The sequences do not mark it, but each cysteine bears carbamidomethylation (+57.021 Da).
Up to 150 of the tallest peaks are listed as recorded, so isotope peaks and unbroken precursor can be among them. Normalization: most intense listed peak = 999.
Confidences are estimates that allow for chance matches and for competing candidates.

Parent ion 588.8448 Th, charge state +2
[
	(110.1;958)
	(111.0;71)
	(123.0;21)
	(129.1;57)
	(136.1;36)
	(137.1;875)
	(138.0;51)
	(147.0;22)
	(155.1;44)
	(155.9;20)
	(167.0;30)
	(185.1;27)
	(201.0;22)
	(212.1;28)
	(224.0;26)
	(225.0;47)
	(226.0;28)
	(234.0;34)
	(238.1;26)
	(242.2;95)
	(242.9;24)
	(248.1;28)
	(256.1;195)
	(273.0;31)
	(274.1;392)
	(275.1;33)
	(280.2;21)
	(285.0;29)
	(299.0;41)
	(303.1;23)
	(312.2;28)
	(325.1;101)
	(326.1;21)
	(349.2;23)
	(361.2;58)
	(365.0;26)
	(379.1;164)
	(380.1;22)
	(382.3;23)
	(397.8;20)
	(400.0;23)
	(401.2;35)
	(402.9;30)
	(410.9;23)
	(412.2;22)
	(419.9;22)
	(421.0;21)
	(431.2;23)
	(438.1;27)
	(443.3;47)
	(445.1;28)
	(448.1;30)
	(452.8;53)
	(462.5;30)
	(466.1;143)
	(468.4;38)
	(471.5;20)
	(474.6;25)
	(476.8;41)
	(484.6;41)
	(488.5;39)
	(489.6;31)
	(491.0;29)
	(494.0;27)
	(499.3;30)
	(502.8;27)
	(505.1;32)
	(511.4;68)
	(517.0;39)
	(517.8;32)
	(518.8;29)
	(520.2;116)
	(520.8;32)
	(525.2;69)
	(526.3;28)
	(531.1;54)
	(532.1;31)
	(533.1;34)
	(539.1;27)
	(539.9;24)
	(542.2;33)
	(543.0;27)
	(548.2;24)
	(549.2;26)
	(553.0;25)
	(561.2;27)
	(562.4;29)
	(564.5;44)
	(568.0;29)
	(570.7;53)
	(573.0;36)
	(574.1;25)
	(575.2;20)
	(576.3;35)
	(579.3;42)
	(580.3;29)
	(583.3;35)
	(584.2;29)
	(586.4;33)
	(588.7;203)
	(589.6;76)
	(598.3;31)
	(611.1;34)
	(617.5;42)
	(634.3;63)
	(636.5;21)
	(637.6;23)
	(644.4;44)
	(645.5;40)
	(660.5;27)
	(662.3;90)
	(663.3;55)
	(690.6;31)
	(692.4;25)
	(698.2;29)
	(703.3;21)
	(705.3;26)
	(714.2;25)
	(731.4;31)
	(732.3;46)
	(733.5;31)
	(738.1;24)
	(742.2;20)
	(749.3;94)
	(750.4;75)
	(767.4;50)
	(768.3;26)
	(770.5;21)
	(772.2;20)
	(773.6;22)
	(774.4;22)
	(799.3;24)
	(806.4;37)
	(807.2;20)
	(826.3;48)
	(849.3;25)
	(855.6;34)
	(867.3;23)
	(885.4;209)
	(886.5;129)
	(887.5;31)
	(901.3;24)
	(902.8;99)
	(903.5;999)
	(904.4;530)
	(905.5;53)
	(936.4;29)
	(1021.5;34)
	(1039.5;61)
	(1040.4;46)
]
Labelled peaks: 155.1: y(1) +K[Label:13C(6)15N(2)], 242.2: y(2) +S, 379.1: y(3) +H, 466.1: y(4) +S, 692.4: y(6) +LL, 806.4: y(7) +N, 903.5: y(8) +P, 520.2: y(9)++ +K[Label:13C(6)15N(2)], 274.1: b(2) +HK[Label:13C(6)15N(2)], 598.3: b(5) +PNL, 137.1: y(1)-H2O, 361.2: y(3)-H2O, 885.4: y(8)-H2O, 256.1: b(2)-H2O, 380.1: y(3) 13C, 807.2: y(7) 13C, 886.5: y(8)-H2O 13C, 904.4: y(8) 13C
Call: HK[Label:13C(6)15N(2)]PNLLSHSK[Label:13C(6)15N(2)]
Match confidence: 99%
Chemical formula: C39[13C]12H85N13[15N]4O14
Calculated monoisotopic mass: 1175.6746 Da
Error: +0.4 ppm
Backbone bonds with an ion: 9 of 9
Protein match: DNA-binding protein REPIN1 (REPIN1, Q9BWE0)
Residues: 303-312
Organism: Homo sapiens

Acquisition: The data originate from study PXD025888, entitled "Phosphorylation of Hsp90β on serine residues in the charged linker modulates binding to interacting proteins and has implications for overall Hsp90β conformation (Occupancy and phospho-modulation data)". Species sampled: Homo sapiens. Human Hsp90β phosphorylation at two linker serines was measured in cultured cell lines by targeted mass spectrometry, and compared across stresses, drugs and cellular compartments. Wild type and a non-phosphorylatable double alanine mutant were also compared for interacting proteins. The measurements were made on Orbitrap Fusion. MS2 resolution: low (0.5 m/z tolerance).